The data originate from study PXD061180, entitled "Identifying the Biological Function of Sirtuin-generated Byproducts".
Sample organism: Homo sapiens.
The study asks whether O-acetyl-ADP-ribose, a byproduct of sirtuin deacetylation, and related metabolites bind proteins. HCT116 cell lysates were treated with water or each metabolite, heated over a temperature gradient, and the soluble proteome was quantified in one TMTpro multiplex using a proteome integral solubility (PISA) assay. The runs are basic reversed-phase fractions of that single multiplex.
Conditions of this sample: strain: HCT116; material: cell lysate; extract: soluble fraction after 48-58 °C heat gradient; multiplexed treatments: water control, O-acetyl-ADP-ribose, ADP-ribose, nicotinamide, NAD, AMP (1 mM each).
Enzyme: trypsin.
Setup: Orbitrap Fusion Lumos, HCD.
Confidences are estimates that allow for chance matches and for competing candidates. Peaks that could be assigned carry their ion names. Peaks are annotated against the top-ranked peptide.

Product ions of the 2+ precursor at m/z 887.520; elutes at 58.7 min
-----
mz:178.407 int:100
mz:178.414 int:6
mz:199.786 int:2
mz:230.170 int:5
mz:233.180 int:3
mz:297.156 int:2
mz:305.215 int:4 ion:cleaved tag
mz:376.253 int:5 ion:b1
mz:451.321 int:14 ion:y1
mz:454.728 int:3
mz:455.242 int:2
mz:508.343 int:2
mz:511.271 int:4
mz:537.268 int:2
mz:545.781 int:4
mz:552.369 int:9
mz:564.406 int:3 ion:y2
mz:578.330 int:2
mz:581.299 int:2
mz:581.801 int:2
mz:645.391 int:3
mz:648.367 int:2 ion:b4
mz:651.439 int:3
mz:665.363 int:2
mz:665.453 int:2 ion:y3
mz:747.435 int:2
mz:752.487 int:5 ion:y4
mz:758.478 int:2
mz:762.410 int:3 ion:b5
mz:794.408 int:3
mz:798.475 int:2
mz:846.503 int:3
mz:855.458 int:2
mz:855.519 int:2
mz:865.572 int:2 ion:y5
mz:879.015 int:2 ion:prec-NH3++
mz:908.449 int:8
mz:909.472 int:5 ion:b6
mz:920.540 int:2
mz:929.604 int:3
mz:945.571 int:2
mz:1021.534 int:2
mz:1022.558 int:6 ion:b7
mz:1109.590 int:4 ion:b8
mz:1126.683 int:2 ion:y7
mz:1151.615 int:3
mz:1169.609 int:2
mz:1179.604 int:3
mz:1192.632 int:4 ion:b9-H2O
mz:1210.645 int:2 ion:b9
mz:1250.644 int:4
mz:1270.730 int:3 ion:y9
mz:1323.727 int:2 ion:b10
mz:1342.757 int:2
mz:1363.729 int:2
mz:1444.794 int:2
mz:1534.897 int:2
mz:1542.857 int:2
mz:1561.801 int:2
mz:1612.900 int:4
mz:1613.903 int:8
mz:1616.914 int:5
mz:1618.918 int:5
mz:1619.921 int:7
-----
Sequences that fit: {"[TMTpro]-AQGSNFLSTLK[TMTpro]": "99%"}
Modified residues: a TMTpro tag on the N-terminus and a TMTpro tag on K11; Theoretical neutral mass: 1773.0282 Da; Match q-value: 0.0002; Protein match: Palmitoyltransferase ZDHHC18 (ZDHHC18, Q9NUE0); Protein's organism: Homo sapiens; Precursor neutral mass: 1773.025 Da; Residues whose order the peaks leave open: G3-S4